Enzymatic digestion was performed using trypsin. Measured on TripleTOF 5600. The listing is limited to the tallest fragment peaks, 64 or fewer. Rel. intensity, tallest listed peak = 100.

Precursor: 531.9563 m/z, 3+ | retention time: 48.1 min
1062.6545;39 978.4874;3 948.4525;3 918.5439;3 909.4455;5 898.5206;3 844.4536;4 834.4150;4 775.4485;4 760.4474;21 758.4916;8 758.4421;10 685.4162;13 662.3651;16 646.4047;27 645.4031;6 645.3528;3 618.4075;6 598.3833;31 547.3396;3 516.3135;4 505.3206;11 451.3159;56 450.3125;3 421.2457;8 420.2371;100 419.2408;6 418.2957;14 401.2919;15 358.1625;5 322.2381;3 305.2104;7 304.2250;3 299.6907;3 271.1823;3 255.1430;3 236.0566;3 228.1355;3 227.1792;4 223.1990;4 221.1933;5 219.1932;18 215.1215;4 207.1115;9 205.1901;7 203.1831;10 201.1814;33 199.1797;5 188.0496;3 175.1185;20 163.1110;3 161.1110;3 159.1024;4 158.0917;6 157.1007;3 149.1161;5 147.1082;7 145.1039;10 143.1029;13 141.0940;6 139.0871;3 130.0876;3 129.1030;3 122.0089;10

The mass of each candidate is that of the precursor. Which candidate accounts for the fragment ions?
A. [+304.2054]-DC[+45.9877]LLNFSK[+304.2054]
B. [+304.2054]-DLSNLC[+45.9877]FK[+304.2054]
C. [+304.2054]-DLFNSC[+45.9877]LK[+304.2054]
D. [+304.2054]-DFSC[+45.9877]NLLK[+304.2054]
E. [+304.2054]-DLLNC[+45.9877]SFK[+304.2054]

Selected: E, [+304.2054]-DLLNC[+45.9877]SFK[+304.2054].

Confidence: confident
Annotated peaks: 228.1355 is internal LN, 305.2104 is cleaved tag, 420.2371 is b(1), 451.3159 is y(1), 598.3833 is y(2), 618.4075 is a(3), 646.4047 is b(3), 685.4162 is y(3), 760.4474 is b(4), 834.4150 is y(4), 909.4455 is b(5), 948.4525 is y(5)